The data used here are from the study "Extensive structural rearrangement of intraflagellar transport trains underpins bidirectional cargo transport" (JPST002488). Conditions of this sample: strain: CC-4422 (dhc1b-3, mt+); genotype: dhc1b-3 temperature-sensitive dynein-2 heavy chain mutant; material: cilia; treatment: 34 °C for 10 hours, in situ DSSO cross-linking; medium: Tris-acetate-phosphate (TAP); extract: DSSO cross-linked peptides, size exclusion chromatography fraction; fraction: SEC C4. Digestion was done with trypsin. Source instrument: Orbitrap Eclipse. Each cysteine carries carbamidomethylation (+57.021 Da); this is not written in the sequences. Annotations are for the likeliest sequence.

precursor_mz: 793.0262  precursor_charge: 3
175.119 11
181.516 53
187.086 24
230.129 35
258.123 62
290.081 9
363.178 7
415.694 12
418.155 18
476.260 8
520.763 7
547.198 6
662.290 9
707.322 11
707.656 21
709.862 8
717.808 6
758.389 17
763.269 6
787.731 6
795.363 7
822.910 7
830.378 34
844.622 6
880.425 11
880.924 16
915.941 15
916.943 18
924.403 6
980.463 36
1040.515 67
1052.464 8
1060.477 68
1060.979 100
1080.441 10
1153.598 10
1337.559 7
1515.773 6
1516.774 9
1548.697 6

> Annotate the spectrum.
175.119 = y1, 230.129 = a2, 258.123 = b2, 290.081 = int. CE, 363.178 = int. PHQ, 415.694 = y7²⁺, 418.155 = b3, 476.260 = int. PHQL, 520.763 = y9²⁺, 547.198 = b4, 662.290 = y5, 707.322 = y18³⁺, 707.656 = y18³⁺ 13C, 709.862 = y12²⁺, 717.808 = b12²⁺, 758.389 = y13²⁺, 822.910 = y14²⁺, 830.378 = y7, 880.425 = y15²⁺, 880.924 = y15²⁺ 13C, 915.941 = y16²⁺, 980.463 = y17²⁺, 1040.515 = y9, 1060.477 = y18²⁺, 1060.979 = y18²⁺ 13C, 1153.598 = y10, 1337.559 = b11, 1515.773 = y13, 1516.774 = y13 13C

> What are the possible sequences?
1. AWCEADEPHQLPLPAGWEDR, confident, 99%